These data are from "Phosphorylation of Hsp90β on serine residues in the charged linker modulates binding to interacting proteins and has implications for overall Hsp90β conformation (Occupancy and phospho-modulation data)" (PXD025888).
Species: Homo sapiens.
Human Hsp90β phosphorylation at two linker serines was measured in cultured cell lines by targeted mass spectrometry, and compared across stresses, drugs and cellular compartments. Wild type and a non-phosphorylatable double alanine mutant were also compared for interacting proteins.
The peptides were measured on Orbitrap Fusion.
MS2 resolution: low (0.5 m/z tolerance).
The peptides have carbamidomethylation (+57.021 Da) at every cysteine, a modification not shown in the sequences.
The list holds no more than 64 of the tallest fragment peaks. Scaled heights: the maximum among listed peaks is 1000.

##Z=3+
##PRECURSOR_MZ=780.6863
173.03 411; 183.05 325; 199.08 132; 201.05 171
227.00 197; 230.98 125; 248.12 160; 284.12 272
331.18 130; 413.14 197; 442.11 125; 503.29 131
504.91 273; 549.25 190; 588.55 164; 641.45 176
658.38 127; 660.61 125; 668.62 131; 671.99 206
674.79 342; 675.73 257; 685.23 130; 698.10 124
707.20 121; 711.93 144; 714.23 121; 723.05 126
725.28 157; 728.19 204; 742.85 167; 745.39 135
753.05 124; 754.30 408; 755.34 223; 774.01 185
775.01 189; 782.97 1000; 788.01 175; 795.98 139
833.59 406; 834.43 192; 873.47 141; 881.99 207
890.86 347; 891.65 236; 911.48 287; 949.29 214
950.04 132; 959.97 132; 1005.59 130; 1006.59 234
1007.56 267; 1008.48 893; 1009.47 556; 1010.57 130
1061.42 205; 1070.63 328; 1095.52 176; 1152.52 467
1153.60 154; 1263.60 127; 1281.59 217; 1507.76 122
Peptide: EAEDDDTGPEEGSPPK(+8)EEK(+8)EK(+8) (confidence 99%)
Modifications: a heavy SILAC label on K16, a heavy SILAC label on K19 and a heavy SILAC label on K21 | Formula: C76[13C]18H146N18[15N]6O44 | Calculated monoisotopic mass: 2339.0351 Da | Share of listed intensity explained: 57% | Bonds covered: 12 of 20 | From protein: Trans-Golgi network integral membrane protein 2 (TGOLN2, O43493) | Species: Homo sapiens | Order not fixed by the main ion series: E1-A2, E3-D5, P9-E10, P15-E17, E18-K19, E20-K21
Fragment annotation: 284.12 [y2], 549.25 [y4], 911.48 [y7], 1008.48 [y8], 504.91 [y8++], 1095.52 [y9], 1152.52 [y10], 1281.59 [y11], 641.45 [y11++], 1507.76 [y13], 754.30 [y13++], 503.29 [y13+++], 782.97 [y14++], 833.59 [y15++], 890.86 [y16++], 1070.63 [y19++], 714.23 [y19+++], 201.05 [b2], 1263.60 [y11-H2O], 745.39 [y13-H2O++], 774.01 [y14-H2O++], 881.99 [y16-H2O++], 1061.42 [y19-H2O++], 183.05 [b2-H2O], 173.03 [a2], 1009.47 [y8 isotope], 1153.60 [y10 isotope]